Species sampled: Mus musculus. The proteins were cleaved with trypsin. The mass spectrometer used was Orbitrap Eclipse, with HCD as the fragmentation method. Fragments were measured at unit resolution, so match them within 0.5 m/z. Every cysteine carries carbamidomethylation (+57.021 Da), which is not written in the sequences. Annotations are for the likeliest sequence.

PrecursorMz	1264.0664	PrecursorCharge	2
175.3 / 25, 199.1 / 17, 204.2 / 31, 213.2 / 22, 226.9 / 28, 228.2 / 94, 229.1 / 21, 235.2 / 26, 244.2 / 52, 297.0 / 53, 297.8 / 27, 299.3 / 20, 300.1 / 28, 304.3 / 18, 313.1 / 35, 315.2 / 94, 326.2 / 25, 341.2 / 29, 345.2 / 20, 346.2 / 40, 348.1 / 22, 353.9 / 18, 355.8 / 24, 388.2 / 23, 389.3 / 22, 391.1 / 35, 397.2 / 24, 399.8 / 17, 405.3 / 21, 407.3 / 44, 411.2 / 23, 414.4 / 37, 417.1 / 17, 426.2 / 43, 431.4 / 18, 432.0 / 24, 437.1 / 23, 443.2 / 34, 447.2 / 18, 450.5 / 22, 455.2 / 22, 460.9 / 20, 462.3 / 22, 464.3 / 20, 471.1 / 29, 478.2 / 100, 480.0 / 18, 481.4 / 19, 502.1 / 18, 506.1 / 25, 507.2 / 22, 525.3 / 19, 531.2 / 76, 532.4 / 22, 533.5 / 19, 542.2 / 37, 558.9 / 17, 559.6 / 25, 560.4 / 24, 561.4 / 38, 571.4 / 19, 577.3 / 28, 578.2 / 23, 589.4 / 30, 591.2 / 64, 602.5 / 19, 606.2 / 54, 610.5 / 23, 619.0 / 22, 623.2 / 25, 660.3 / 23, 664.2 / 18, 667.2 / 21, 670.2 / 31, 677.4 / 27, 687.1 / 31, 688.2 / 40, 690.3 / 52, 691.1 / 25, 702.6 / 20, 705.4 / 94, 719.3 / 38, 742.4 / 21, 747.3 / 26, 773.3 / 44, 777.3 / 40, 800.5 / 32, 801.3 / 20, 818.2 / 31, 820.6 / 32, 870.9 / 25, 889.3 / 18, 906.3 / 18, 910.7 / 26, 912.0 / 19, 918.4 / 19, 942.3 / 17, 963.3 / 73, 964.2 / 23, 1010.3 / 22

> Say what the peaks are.
304.3 y2 +ER, 417.1 y3 +I, 531.2 y4 +N, 777.3 y6 +MD, 906.3 y7 +E, 963.3 y8 +G, 742.4 y12++, 228.2 b2 +VQ, 299.3 b3 +A, 414.4 b4 +D, 542.2 b5 +Q, 705.4 b6 +Y, 818.2 b7 +I, 889.3 y7-NH3, 397.2 b4-NH3, 525.3 b5-NH3, 688.2 b6-NH3, 532.4 y4 13C, 964.2 y8 13C

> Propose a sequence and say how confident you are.
* VQADQYIPEEDIYGEMDNIER	0.99

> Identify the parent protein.
MICAL-like protein 1 (Micall1, Q8BGT6), residues 680 to 700.

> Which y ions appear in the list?
y2, y3, y4, y6, y7, y8 and y12.

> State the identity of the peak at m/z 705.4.
The ion b6 gives the peak at m/z 705.4; it corresponds to the first 6 residues (VQADQY), charge 1+.